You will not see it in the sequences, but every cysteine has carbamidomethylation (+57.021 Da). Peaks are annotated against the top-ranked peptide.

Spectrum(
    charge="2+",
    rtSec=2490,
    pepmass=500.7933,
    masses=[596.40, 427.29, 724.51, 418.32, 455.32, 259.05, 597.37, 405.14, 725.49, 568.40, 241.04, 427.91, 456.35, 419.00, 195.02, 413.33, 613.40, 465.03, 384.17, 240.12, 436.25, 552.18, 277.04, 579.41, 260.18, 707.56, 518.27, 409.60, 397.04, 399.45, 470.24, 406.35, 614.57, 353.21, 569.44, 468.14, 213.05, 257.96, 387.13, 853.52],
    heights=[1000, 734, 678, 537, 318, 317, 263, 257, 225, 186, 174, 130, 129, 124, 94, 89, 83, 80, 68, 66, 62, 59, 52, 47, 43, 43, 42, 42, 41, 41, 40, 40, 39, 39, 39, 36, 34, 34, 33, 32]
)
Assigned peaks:
277.04,y2+
405.14,y3+
518.27,y4+
384.17,b3+
596.40,b5+
724.51,b6+
853.52,b7+
427.29,b7++
387.13,y3-H2O+
579.41,b5-NH3+
568.40,a5+
597.37,b5+ iso1
725.49,b6+ iso1
Best hit: RINVIKEE
Posterior probability: 95%
Mods: none
Chemical formula: C43H77N13O14
Backbone bonds with an ion: 5 of 7
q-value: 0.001

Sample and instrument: The sample under study is from Schizosaccharomyces pombe OY26. Recorded for this sample: strain: oy26; material: whole cell lysate; extract: in-gel digest with GluC. Protease: Glu-C. Precursors were fragmented using CID; instrument: LTQ Orbitrap Elite. Fragment tolerance: 0.5 m/z.